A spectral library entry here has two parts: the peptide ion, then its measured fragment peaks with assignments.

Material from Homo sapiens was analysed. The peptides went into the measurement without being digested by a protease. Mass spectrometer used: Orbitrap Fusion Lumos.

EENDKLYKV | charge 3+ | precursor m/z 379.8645
102.055 = 136 a1
110.072 = 517
118.087 = 92 y1
120.081 = 63
129.103 = 1000
136.076 = 156 imm. Y
167.082 = 82
173.093 = 90
191.103 = 150
195.077 = 194
213.088 = 136
226.120 = 77
239.115 = 78
241.083 = 121 b2-H2O
246.182 = 324 y2
251.151 = 72
292.167 = 247
310.152 = 197
310.177 = 68
323.136 = 103
328.163 = 121
409.246 = 251 y3
434.169 = 100
454.231 = 62
471.258 = 73
472.217 = 155
522.330 = 176 y4
532.290 = 72
545.201 = 152
548.249 = 72
563.211 = 117
565.263 = 65
582.290 = 92
591.291 = 197
619.286 = 213
633.338 = 119
643.322 = 63
650.426 = 138 y5
660.397 = 79
661.333 = 410
669.350 = 77
704.375 = 365
732.370 = 615
745.355 = 71
765.453 = 166 y6
770.398 = 199
798.393 = 304
841.435 = 456
853.434 = 77
859.445 = 73
862.469 = 117 y7-NH3
869.429 = 290
879.496 = 128 y7
881.429 = 75
899.440 = 178
924.472 = 86
952.466 = 199
970.477 = 772
973.502 = 110
988.488 = 298
990.528 = 93 y8-H2O
1041.514 = 508
1059.525 = 315
1084.535 = 67
P(correct): 99%